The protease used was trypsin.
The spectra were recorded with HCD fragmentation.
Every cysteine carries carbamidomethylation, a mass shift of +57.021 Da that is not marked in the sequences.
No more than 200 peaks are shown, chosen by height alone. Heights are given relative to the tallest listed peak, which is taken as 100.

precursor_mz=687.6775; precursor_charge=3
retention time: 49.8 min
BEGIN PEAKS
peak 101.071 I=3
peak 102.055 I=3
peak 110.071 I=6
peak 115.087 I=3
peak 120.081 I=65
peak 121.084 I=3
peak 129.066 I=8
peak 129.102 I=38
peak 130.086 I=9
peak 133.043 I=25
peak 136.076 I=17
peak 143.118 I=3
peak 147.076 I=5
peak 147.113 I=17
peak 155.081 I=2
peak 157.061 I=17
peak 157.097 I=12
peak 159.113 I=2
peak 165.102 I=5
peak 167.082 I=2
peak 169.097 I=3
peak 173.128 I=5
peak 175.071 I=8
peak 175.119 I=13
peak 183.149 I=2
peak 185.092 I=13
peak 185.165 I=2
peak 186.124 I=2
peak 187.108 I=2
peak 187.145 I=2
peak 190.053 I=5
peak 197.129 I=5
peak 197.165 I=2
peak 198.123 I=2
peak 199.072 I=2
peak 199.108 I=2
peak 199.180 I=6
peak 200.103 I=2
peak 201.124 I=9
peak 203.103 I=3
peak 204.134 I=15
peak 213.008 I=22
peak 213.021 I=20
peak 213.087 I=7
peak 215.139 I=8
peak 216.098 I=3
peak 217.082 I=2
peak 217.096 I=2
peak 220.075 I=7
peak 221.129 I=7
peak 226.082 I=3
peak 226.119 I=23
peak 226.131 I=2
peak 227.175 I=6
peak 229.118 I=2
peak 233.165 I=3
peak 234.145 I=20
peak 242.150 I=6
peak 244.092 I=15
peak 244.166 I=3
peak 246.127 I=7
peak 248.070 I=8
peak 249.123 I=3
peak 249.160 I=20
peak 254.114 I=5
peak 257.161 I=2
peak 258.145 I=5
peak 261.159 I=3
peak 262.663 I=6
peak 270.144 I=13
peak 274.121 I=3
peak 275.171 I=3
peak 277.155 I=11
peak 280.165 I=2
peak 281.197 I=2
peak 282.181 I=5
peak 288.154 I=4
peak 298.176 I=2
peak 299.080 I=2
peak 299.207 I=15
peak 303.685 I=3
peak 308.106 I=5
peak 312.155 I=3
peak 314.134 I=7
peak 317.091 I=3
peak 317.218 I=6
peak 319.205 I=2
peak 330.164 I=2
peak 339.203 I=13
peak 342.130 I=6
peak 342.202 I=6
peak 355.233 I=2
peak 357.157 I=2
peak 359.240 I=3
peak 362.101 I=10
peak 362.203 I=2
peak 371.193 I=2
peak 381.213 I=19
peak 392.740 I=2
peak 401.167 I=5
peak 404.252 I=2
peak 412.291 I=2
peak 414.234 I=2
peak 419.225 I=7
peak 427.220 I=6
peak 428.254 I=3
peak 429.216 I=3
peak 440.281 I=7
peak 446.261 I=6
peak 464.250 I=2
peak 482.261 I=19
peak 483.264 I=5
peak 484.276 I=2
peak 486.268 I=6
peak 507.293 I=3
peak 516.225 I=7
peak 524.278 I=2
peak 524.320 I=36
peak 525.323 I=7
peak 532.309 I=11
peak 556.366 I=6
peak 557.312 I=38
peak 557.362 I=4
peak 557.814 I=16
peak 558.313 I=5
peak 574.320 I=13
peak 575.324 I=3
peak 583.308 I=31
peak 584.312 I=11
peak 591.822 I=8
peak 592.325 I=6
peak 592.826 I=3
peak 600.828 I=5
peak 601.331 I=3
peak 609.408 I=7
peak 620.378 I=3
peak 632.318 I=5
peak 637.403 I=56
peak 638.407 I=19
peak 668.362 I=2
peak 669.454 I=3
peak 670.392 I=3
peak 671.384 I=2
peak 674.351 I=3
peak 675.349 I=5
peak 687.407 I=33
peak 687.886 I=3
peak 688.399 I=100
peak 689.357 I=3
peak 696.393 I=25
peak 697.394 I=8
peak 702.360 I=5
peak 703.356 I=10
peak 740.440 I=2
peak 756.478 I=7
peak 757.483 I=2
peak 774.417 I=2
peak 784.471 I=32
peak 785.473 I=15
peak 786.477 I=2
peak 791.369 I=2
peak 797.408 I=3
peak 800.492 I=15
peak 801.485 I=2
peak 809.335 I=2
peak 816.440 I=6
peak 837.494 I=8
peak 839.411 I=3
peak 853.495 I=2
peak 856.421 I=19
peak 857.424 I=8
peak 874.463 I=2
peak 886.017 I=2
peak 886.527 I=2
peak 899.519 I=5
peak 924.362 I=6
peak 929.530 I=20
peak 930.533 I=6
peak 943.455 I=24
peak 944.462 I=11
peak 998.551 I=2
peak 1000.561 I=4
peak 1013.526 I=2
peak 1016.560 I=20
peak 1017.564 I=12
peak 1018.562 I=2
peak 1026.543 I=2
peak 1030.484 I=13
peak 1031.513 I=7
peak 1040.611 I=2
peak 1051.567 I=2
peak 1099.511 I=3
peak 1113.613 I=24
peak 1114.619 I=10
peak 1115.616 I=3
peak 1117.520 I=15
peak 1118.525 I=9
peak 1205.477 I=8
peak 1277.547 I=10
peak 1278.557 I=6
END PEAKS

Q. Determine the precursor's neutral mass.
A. Neutral mass = 3 × (m/z − 1.00728) = 2060.011 Da.

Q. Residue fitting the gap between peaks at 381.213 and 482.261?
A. The step is 101.048; threonine (T) has residue mass 101.048 and matches it.

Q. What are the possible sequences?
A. KGLPQLFCSSSCLTTFSK
Estimated confidence: 0.99
Other possibilities: n/a

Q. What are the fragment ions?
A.
immonium Q	101.071
immonium F	120.081
immonium F isotope	121.084
y1-H2O	129.102
y1-NH3	130.086
immonium C(cam)	133.043
y1	147.113
b2-NH3	169.097
b2	186.124
y2	234.145
b5++	262.663
b3-H2O	281.197
b3-NH3	282.181
b3	299.207
b6++	319.205
internal LPQ	339.203
y3	381.213
b7++	392.740
y4-H2O	464.250
y4	482.261
y4 isotope	483.264
internal PQLF	486.268
b5-NH3	507.293
b5	524.320
b5 isotope	525.323
y5	583.308
y5 isotope	584.312
a6	609.408
b6-NH3	620.378
b6	637.403
b6 isotope	638.407
y6	696.393
y6 isotope	697.394
a7	756.478
a7 isotope	757.483
b7	784.471
b7 isotope	785.473
b7 2nd isotope	786.477
y7	856.421
y7 isotope	857.424
y8	943.455
y8 isotope	944.462
b9-H2O	1013.526
y9	1030.484
y10-H2O	1099.511
y10	1117.520
y10 isotope	1118.525
y11	1277.547
y11 isotope	1278.557

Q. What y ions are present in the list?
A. y1, y2, y3, y4, y5, y6, y7, y8, y9, y10 and y11.